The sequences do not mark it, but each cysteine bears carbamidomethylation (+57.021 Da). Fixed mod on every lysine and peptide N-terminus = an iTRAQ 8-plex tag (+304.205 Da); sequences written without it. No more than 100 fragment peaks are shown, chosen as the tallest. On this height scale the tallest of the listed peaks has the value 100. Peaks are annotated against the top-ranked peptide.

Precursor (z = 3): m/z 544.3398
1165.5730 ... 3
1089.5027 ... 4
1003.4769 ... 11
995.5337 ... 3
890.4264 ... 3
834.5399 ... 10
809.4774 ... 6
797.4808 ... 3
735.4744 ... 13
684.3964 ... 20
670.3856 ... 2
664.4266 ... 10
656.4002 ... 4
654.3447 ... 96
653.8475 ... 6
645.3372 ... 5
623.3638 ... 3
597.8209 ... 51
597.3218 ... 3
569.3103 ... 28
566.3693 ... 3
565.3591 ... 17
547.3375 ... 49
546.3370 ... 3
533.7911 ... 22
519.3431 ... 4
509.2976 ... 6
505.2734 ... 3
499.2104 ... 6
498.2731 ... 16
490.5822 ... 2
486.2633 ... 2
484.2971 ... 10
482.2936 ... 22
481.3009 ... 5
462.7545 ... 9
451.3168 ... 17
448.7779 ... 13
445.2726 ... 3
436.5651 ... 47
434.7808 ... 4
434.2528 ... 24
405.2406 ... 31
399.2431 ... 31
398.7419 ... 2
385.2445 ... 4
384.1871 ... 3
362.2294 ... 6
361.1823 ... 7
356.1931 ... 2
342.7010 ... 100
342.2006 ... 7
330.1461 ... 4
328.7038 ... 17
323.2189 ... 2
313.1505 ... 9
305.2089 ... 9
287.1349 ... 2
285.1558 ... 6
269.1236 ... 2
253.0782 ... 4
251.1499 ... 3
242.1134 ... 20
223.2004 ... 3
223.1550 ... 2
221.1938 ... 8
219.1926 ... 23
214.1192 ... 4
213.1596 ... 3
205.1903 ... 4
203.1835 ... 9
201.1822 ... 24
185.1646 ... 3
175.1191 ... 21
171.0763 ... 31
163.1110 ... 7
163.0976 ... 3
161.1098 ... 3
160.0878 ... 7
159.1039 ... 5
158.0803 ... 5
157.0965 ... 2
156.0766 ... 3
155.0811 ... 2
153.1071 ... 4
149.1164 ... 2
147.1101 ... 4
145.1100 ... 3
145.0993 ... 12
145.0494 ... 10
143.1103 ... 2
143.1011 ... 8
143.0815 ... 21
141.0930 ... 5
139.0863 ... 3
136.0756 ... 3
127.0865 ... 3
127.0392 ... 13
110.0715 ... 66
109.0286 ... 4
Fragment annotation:
| m/z | ion |
|---|---|
| 451.3168 | y1 |
| 834.5399 | y5 |
| 547.3375 | b2 |
| 684.3964 | b3 |
| 342.7010 | b3^2 |
| 797.4808 | b4 |
| 399.2431 | b4^2 |
| 519.3431 | a2 |
| 656.4002 | a3 |
| 110.0715 | immonium H |
| 305.2089 | whole tag |
Suggested sequence: LQ(deam)HIRVAGK
Chance of being right: 60%
Neutral mass: 1629.998 Da

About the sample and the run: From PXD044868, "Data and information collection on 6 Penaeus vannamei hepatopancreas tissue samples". Material from Penaeus vannamei was analysed. Recorded for this sample: material: hepatopancreas; treatment: white spot syndrome virus infection; time: 12 h post infection. Proteolysis was carried out with trypsin. Measurements were performed with Q Exactive HF as the instrument.